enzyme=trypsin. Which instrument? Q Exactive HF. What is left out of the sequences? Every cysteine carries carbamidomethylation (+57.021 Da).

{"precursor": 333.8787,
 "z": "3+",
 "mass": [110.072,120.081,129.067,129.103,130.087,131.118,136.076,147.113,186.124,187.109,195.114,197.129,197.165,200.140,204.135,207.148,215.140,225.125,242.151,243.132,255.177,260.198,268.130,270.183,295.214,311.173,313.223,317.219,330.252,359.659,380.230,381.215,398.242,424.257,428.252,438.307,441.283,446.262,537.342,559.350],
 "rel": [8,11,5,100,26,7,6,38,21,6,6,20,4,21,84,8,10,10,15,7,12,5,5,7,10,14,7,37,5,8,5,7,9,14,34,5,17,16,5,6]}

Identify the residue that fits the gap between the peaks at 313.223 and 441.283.
Measured gap 128.060 versus residue mass 128.059: a match to glutamine (Q).

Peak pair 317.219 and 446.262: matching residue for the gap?
With a residue mass of 129.043, glutamate (E) matches the gap of 129.043.

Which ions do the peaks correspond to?
147.113  y1 +K
204.135  y2 +G
317.219  y3 +L
446.262  y4 +E
559.350  y5 +I
200.140  b2 +AK
313.223  b3 +L
441.283  b4 +Q
129.103  y1-H2O
130.087  y1-NH3
186.124  y2-H2O
187.109  y2-NH3
428.252  y4-H2O
295.214  b3-H2O
424.257  b4-NH3
537.342  b5-NH3
242.151  int LQ

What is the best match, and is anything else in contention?
1) AKLQIELGK (99%)

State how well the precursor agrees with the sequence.
We calculate m/z 333.8781, so the error is +1.8 ppm.

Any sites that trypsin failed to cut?
The number of missed sites is 1: after K2.

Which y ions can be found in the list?
y1, y2, y3, y4 and y5.